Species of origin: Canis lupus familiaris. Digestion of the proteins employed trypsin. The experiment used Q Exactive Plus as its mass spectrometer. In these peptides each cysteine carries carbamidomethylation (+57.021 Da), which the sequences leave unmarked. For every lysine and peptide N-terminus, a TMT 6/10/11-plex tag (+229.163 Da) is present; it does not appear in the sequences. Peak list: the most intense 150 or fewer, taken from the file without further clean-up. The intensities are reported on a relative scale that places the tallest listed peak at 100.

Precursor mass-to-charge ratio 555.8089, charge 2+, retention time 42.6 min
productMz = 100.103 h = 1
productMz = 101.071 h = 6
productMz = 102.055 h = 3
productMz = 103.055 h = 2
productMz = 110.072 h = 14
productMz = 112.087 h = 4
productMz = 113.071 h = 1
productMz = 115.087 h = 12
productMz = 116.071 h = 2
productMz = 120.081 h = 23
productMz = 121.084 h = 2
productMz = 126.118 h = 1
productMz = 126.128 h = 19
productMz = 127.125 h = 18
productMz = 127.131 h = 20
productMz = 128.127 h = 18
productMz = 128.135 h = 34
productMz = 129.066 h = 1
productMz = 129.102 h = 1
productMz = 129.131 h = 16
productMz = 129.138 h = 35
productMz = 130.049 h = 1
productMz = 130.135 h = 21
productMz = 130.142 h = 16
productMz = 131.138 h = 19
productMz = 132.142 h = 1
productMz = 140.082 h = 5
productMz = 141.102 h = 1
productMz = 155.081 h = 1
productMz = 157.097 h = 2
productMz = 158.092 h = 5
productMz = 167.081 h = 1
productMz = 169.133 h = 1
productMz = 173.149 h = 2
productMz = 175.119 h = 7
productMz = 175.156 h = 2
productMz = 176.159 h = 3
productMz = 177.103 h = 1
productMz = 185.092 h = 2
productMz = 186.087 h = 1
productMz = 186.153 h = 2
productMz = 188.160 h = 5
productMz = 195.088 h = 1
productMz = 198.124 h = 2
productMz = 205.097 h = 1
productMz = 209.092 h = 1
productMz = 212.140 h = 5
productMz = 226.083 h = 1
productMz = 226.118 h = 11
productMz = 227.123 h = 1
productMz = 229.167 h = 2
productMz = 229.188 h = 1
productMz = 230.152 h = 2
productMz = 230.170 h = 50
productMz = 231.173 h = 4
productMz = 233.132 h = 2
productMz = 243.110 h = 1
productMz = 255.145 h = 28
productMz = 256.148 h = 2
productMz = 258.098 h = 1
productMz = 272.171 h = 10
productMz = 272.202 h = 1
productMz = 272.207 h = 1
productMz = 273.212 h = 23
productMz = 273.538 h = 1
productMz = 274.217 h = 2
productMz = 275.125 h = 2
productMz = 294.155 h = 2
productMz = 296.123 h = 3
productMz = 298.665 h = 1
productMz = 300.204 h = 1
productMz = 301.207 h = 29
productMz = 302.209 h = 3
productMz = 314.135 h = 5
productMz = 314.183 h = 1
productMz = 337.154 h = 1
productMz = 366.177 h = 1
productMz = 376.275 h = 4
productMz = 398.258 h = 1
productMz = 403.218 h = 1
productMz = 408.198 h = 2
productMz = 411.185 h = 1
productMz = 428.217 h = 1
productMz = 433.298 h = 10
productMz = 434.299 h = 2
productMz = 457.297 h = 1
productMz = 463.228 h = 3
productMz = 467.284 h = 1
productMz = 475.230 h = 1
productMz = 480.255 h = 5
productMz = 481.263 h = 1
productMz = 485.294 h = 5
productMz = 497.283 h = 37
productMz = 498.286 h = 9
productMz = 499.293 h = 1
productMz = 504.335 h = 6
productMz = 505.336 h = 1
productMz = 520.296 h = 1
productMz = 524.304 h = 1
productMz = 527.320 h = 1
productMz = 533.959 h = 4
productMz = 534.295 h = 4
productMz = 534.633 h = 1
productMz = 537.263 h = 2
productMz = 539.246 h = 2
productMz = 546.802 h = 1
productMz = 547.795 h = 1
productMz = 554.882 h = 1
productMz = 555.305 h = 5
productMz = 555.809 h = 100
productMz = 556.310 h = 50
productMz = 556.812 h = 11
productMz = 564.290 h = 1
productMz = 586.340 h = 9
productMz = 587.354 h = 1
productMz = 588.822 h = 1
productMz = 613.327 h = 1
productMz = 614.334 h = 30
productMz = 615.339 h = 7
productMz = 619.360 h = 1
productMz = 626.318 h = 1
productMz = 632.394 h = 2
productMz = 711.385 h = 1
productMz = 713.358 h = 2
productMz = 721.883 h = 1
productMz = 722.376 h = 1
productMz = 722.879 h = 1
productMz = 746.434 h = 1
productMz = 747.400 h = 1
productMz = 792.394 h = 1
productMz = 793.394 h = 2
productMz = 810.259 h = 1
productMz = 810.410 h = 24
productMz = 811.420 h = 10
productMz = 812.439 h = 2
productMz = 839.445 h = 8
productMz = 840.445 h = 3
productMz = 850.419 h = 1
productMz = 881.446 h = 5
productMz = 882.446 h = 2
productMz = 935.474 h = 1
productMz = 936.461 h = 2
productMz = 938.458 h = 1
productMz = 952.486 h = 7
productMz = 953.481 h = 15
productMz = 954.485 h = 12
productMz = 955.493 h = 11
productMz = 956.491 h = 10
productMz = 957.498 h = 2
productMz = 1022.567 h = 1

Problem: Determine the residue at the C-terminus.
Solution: That is arginine (R).

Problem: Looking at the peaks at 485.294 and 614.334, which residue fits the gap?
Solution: Taking the difference yields 129.040, in agreement with glutamate (E), residue mass 129.043.

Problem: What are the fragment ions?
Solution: Q immonium at 101.071; E immonium at 102.055; R-NH3 immonium at 112.087; tag reporter at 126.118; tag reporter at 126.128; tag reporter at 127.125; tag reporter at 127.131; tag reporter at 128.127; tag reporter at 128.135; tag reporter at 129.131; tag reporter at 129.138; tag reporter at 130.135; tag reporter at 130.142; tag reporter at 131.138; tag reporter 13C at 132.142; internal PS-CO at 157.097; y1-NH3 at 158.092; internal PS-H2O at 167.081; y1 at 175.119; internal PS at 185.092; internal PQ-CO at 198.124; internal PQ at 226.118; internal PQ 13C at 227.123; cleaved tag at 230.170; cleaved tag 13C at 231.173; y2-NH3 at 255.145; y2-NH3 13C at 256.148; y2 at 272.171; a1 at 273.212; a1 13C at 274.217; internal PSE-H2O at 296.123; b1 at 301.207; b1 13C at 302.209; internal PSE at 314.135; b2 at 398.258; internal PSEP at 411.185; a3 at 457.297; b3-H2O at 467.284; y4-NH3 at 480.255; y4-NH3 13C at 481.263; b3 at 485.294; y4 at 497.283; y4 13C at 498.286; y4 13C2 at 499.293; internal PSEPQ at 539.246; parent-H2O(2+) at 546.802; parent(2+) at 555.809; parent(2+) 13C at 556.310; parent(2+) 13C2 at 556.812; a4 at 586.340; b4 at 614.334; b4 13C at 615.339; b5 at 711.385; y6 at 713.358; y7-H2O at 792.394; y7 at 810.410; y7 13C at 811.420; b6 at 839.445; b6 13C at 840.445

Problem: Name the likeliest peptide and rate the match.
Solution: APSEPQPR, probability 0.99

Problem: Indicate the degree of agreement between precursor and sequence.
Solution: Expected m/z 555.8089; deviation 0.0 ppm.

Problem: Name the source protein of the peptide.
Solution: Golgi membrane protein 1 (GOLM1, A0A8P0N4I4), residues 216 to 223.

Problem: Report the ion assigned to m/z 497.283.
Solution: m/z 497.283 is identified as y4, representing the last 4 residues (PQPR), charge 1+.

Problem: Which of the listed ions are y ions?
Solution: y1, y2, y4, y6 and y7.